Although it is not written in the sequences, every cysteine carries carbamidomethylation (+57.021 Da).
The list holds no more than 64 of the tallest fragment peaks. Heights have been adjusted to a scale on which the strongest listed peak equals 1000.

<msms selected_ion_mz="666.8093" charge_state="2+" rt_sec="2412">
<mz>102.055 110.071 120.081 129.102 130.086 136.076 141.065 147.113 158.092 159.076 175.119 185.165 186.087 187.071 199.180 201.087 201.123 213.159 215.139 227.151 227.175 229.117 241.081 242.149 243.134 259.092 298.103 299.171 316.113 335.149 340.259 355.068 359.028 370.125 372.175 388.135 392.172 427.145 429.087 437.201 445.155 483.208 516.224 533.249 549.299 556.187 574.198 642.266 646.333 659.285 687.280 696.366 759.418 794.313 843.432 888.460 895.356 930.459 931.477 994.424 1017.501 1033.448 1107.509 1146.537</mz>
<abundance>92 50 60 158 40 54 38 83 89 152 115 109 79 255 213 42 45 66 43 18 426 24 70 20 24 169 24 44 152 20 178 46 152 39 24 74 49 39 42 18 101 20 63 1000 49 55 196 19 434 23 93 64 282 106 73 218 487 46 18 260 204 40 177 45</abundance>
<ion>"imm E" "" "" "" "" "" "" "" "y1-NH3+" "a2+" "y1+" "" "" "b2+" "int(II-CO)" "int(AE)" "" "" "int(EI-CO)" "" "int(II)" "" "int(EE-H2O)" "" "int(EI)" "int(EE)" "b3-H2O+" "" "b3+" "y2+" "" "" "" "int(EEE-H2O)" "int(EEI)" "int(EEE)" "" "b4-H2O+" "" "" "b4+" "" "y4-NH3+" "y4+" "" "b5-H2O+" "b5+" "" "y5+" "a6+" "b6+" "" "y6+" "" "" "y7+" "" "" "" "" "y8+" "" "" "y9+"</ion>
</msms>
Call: DAEEEIIPTCR (very high)
PTMs: only the fixed ones
Mass error: +1.0 ppm
Matched intensity: 64%
Bond coverage: 8 of 10
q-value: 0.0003
Neutral mass: 1331.604 Da
Order taken from the database: D1-A2, P8-T9

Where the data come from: The digest was prepared with trypsin. Spectra from Q Exactive HF.